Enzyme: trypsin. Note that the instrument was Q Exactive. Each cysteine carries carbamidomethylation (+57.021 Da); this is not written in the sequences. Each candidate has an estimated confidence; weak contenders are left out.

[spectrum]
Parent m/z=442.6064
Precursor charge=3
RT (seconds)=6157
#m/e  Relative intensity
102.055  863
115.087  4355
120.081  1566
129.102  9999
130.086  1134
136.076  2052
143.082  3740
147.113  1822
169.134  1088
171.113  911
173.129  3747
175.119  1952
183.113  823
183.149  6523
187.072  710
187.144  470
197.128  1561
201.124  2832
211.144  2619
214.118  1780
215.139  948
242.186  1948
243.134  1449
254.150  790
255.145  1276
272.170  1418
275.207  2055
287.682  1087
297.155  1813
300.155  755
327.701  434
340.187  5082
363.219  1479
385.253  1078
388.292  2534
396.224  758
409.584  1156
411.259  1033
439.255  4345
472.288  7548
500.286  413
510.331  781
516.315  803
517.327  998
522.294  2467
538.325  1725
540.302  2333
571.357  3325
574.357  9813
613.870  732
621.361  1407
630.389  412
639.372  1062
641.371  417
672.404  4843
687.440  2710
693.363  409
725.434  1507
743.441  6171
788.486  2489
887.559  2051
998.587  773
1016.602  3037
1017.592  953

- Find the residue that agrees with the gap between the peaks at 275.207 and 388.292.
  Peak-to-peak difference 113.085; matches leucine or isoleucine (L/I), residue mass 113.084.

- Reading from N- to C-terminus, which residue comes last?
  Lysine [K].

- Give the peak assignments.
  102.055 Imm-E; 129.102 y1-18; 130.086 y1-17; 147.113 y1; 169.134 a2; 197.128 b2; 275.207 y2; 287.682 y5^2+; 300.155 int. IGE; 340.187 int. PIE; 388.292 y3; 409.584 y11^3+; 411.259 a4; 439.255 b4; 500.286 y9-17^2+; 510.331 a5; 538.325 b5; 540.302 int. PIEVT; 574.357 y5; 613.870 y11^2+; 621.361 b6-18; 639.372 b6; 687.440 y6; 788.486 y7; 887.559 y8; 998.587 y9-18; 1016.602 y9

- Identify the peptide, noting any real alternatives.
  1. VPIEVTIGELKK 99%